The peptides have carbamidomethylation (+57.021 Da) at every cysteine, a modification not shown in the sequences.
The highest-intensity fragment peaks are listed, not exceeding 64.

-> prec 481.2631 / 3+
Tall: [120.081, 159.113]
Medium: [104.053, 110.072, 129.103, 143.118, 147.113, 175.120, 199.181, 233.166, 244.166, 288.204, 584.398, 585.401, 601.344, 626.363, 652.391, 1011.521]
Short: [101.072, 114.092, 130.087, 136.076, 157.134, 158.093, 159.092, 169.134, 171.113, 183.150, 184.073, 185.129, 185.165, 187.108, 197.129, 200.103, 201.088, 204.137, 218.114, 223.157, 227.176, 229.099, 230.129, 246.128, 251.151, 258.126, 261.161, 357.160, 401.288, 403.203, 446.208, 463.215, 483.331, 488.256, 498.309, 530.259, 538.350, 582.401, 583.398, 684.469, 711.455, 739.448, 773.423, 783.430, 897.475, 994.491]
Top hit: FLAVNNMNHILR - firm, 99%
PTMs: none
Formula: C64H104N20O16S
Precursor mass error: +1.0 ppm
Matched intensity: 51%
Bonds covered: 9 of 11
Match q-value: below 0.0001
Organism: Neurospora crassa
Identified fragments:
| m/z | ion |
|---|---|
| 104.05 | imm M |
| 110.07 | imm H |
| 120.08 | imm F |
| 143.12 | int(AV-28) |
| 157.13 | int(LA-28) |
| 158.09 | y1-17 |
| 171.11 | int(AV) |
| 175.12 | y1 |
| 185.13 | int(LA) |
| 199.18 | int(IL-28) |
| 223.16 | int(HI-28) |
| 227.18 | int(IL) |
| 233.17 | a2 |
| 251.15 | int(HI) |
| 261.16 | b2 |
| 288.20 | y2 |
| 401.29 | y3 |
| 538.35 | y4 |
| 652.39 | y5 |
| 783.43 | y6 |
| 897.48 | y7 |
| 994.49 | y8-17 |
| 1011.52 | y8 |

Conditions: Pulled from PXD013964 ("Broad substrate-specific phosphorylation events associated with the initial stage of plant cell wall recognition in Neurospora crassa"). Sample from Neurospora crassa. Enzyme: trypsin. Mass spectrometer: Q Exactive.